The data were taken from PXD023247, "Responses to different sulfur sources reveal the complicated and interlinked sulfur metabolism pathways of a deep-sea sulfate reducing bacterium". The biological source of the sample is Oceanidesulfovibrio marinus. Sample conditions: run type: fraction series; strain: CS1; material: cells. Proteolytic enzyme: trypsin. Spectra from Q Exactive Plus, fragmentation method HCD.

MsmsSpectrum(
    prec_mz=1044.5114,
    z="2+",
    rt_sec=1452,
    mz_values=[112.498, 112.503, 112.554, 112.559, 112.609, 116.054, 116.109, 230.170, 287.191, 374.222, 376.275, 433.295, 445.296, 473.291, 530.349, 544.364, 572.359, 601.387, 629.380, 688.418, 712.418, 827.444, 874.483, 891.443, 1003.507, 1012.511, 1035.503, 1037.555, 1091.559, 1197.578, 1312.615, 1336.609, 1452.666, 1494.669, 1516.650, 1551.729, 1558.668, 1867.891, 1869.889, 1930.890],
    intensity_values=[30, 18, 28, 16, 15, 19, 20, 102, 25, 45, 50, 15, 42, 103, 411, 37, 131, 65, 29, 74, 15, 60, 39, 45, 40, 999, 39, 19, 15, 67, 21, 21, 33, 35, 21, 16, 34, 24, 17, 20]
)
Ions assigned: [(376.275, "y1 +K(+229.16)"), (433.295, "y2 +G"), (530.349, "y3 +P"), (601.387, "y4 +A"), (688.418, "y5 +S"), (874.483, "y7 +GE"), (1197.578, "y9 +C(+57.02)Y"), (1516.650, "y12 +GM(+15.99)D"), (287.191, "b1 +(+229.16)-G"), (374.222, "b2 +S"), (473.291, "b3 +V"), (572.359, "b4 +V"), (629.380, "b5 +G"), (891.443, "b7 +M(+15.99)D"), (1558.668, "b13"), (1452.666, "y12-CH4SO"), (1551.729, "y13-CH4SO"), (712.418, "b6-CH4SO"), (827.444, "b7-CH4SO"), (1336.609, "b11-CH4SO"), (1494.669, "b13-CH4SO"), (445.296, "a3"), (544.364, "a4"), (1012.511, "precursor-CH4SO^2"), (1035.503, "precursor-H2O^2"), (230.170, "whole tag")]
Ranked matches:
1. (+229.16)-GSVVGM(+15.99)DC(+57.02)YGESAPGK(+229.16), high, 99%
Elemental formula: C82[13C]8H144N20[15N]2O30S2
Precursor error: +0.6 ppm
Matched intensity: 89%
Bond coverage: 12 of 15
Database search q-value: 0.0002
Taxon: Oceanidesulfovibrio marinus
Stretches of unproven order: M6-D7, C8-Y9, G10-E11